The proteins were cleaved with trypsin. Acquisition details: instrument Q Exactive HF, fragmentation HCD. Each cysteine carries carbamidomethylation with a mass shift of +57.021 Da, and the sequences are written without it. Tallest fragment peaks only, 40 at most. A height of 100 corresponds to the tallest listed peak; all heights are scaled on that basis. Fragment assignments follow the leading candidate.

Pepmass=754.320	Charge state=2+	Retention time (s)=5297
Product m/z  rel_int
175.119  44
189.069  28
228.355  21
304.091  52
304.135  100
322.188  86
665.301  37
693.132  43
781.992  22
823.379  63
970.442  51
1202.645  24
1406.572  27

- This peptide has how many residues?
  It contains 13 residues.

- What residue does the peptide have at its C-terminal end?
  Arginine, written R.

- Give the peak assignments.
  175.119: y1
189.069: b2
304.091: b3
322.188: y2
665.301: y5
823.379: y7
970.442: y8

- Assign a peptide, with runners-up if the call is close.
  {"GMDSFFSAPMDFR": "high, 99%"}